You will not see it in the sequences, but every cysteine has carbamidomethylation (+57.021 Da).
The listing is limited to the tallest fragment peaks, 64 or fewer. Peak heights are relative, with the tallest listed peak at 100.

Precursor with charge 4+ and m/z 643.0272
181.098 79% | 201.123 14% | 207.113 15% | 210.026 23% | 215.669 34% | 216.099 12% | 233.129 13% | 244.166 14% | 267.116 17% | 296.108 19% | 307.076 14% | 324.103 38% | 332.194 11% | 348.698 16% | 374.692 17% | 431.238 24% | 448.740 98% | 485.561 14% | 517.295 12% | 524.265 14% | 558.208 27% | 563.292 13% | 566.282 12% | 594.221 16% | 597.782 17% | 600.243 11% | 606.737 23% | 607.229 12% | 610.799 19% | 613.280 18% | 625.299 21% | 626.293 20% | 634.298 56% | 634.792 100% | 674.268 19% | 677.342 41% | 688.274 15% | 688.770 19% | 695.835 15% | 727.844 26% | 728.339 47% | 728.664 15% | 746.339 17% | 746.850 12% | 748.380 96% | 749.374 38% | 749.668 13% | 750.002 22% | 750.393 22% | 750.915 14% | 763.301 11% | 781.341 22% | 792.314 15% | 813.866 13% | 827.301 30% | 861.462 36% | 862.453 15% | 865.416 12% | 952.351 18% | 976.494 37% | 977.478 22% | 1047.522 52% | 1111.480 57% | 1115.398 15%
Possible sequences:
1. YCTNM[+15.9949]EKGDPYM[+15.9949]ADIANNCK[+14.0157]K (90%)
2. YCTNM[+15.9949]EKGDPYM[+15.9949]ADIANNCKK[+14.0157] (10%)
Modifications: oxidation on M5, oxidation on M12 and methylation on K20 | Theoretical neutral mass: 2568.0753 Da | Precursor mass error: +1.7 ppm | Cleavages seen: 11 of 20 | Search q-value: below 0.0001 | Organism: Ectocarpus siliculosus | Residues the ladder does not order: Y1-C2, T3-K7, G8-D9, N18-K21
Marked peaks for the first candidate:
296.108 → a2
324.103 → b2
374.692 → y6 2+
431.238 → y7 2+
485.561 → y12 3+
524.265 → y9 2+
558.208 → b9 2+
563.292 → y4
594.221 → int. PYM[+15.9949]AD
597.782 → y10 2+
606.737 → b10 2+
677.342 → y5
688.274 → b11 2+
688.770 → b11 2+ isotope
727.844 → y12 2+
748.380 → y6
813.866 → y14 2+
861.462 → y7
976.494 → y8
1047.522 → y9
1115.398 → b9

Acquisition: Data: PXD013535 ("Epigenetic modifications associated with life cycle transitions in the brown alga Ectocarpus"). Source species: Ectocarpus siliculosus. Recorded for this sample: strain: Ec32; material: histones from isolated nuclei; extract: acid-extracted histones, SDS-PAGE gel band, protease digest. The digestion used trypsin. Instrument: Q Exactive HF-X; fragmentation: HCD.